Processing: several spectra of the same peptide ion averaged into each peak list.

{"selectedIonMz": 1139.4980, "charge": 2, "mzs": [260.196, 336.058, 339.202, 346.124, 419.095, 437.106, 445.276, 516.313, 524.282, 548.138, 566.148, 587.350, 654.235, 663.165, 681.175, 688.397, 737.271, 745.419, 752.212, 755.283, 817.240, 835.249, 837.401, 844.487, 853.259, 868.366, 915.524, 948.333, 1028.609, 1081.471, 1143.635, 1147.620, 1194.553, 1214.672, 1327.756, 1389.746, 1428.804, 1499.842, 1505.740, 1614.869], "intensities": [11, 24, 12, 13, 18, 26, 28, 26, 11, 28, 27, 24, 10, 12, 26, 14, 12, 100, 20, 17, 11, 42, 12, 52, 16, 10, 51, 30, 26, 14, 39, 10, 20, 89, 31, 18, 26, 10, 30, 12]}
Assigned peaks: y2 260.196, y4 445.276, y5 516.313, y6 587.350, y7 688.397, y8 745.419, y9 844.487, y10 915.524, y11 1028.609, y12 1143.635, y13 1214.672, y14 1327.756, y15 1428.804, y16 1499.842, y17 1614.869, b3-18 336.058, b4-98 437.106, b5-98 566.148, b6-98 681.175, b7-98 752.212, b8-98 853.259
Candidates:
- S(ph)GET(ph)EDATIADLAVGTAAGQIK (confident)
Modified residues: phosphorylation on S1 and phosphorylation on T4; Chemical formula: C88H150N24O42P2; Calculated monoisotopic mass: 2276.9815 Da; Intensity explained: 67%; Organism: Escherichia coli; Order not fixed by the main ion series: S1-E5, G19-Q20, I21-K22

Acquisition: The specimen is from Escherichia coli. The peptide ions were fragmented by HCD.